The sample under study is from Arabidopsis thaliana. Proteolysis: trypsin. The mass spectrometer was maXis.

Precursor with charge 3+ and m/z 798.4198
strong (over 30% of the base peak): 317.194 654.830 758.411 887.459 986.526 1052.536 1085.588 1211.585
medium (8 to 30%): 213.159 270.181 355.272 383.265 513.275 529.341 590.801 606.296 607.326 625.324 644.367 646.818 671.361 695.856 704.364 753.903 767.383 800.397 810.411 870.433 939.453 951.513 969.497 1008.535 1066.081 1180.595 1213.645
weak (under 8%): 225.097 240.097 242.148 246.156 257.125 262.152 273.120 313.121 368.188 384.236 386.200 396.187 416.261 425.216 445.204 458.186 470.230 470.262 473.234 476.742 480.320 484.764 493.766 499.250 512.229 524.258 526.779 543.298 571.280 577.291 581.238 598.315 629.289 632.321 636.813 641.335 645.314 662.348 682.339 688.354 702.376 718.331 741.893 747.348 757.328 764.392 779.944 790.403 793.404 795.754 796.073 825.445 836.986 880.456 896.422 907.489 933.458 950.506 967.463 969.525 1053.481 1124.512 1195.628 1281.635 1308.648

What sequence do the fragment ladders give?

A neutral mass of 2392.238 Da follows from the precursor at m/z 798.4198 with charge 3+.

y series (read from the C-terminus; start 19.018, water plus a proton):
y2 246.156: +227.138 = a gap (could be A + R, or L/I + N, or Q + V, in either order)
y3 317.194: +71.038 = A
y4 416.261: +99.067 = V
y5 529.341: +113.080 = L/I
y6 644.367: +115.026 = D
y7 758.411: +114.044 = N
y8 887.459: +129.048 = E
y9 986.526: +99.067 = V
y10 1085.588: +99.062 = V
y11 1213.645: +128.057 = Q
Last y ion to MH+: 1179.60 = an unassigned stretch

We read the b series from the N-terminus, starting from a proton (1.007):
b(n) 425.216: +424.209 = an unassigned stretch
b(n) 625.324: +200.108 = a gap (could be L/I + S, or T + V, in either order)
b(n) 682.339: +57.015 = G
b(n) 810.411: +128.072 = Q
b(n) 939.453: +129.042 = E
b(n) 1052.536: +113.083 = L/I
b(n) 1180.595: +128.059 = Q
b(n) 1308.648: +128.053 = Q

Reading, N- to C-terminus: {424.209}{200.108}GQELQQVVENDLVA{227.138} (unresolved stretches are given as masses). L = Leu or Ile.

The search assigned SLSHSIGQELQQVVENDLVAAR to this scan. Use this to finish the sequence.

- SLSH: calculated 424.207, observed 424.209
- SI: calculated 200.116, observed 200.108
- AR: calculated 227.138, observed 227.138
Whole peptide: calculated 2392.235 Da, measured 2392.238.

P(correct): 0.99
Explained peaks: int LV 213.159, int SH 225.097, int LQ 242.148, y2 246.156, int QQ 257.125, y3 317.194, int SIGQ 386.200, y4 416.261, b4 425.216, int VEND 458.186, b9 2+ 470.230, y9-H2O 2+ 484.764, y9 2+ 493.766, int QELQ 499.250, b10 2+ 526.779, y5 529.341, y10 2+ 543.298, b11 2+ 590.801, y11-H2O 2+ 598.315, y11 2+ 607.326, b6 625.324, y6 644.367, b12 2+ 654.830, y12-H2O 2+ 662.348, y12 2+ 671.361, b7 682.339, b13-NH3 2+ 695.856, b13 2+ 704.364, b14 2+ 753.903, y7 758.411, b8 810.411, y8-NH3 870.433, y8 887.459, b9 939.453, y9-NH3 969.497, y9 986.526, b10 1052.536, y10 1085.588, b11 1180.595, y11-H2O 1195.628, y11 1213.645, b12 1308.648